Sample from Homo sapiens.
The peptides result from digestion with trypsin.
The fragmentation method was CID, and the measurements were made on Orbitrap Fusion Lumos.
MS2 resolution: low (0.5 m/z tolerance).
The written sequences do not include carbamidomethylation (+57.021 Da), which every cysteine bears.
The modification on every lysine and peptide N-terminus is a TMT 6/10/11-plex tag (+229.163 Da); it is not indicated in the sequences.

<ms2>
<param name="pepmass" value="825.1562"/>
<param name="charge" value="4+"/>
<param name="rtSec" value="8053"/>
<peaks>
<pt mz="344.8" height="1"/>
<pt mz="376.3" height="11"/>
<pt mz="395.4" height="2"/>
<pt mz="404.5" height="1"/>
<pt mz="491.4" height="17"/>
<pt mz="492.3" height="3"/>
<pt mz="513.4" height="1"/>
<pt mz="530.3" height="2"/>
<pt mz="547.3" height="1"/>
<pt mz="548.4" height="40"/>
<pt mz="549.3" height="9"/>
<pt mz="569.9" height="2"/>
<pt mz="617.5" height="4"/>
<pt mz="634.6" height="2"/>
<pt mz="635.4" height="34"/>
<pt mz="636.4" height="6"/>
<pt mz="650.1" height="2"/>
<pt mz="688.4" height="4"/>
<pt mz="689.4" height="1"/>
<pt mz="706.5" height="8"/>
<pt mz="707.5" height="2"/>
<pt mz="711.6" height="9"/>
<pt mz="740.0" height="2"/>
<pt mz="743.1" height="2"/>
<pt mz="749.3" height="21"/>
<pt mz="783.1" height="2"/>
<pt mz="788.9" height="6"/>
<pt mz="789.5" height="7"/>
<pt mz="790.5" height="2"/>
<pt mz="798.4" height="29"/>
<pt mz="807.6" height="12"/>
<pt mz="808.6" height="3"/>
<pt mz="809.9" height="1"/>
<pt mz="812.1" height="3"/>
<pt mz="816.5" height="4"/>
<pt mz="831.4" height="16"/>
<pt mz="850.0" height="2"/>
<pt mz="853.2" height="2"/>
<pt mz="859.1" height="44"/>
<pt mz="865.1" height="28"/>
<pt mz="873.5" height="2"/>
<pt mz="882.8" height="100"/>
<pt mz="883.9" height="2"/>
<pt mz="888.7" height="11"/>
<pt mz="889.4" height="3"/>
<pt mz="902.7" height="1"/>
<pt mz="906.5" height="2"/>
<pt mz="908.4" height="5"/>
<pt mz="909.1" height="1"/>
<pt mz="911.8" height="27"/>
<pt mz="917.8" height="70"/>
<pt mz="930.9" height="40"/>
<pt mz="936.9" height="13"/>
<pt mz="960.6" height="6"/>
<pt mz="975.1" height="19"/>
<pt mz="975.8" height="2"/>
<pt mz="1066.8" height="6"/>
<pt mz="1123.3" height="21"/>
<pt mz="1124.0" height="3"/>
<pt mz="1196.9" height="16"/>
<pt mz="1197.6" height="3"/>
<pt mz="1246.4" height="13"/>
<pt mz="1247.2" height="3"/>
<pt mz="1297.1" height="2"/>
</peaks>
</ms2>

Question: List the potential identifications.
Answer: GHGDSVDQLCWHPSNPDLFVTASGDK
Probability: 0.99

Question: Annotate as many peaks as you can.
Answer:
mz,ion
917.8,b23+++
548.4,y3
635.4,y4
798.4,b19+++
865.1,b21+++
1123.3,b18++
749.3,b18+++
975.1,b25+++
491.4,y2
831.4,b20+++
1196.9,b19++
1246.4,b20++
936.9,b24+++
807.6,y6
376.3,y1
888.7,b22+++
711.6,b17+++
549.3,y3 isotope
706.5,y5
789.5,y6-H2O
636.4,y4 isotope
960.6,b15++
1066.8,b17++
617.5,y4-H2O
688.4,y5-H2O
492.3,y2 isotope
808.6,y6 isotope
906.5,y7
1297.1,b21++
707.5,y5 isotope
569.9,b9++
790.5,y6-H2O isotope
689.4,y5-H2O isotope

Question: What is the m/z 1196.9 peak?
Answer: The ion at m/z 1196.9 is b19++, corresponding to the first 19 residues (GHGDSVDQLCWHPSNPDLF), charge 2+.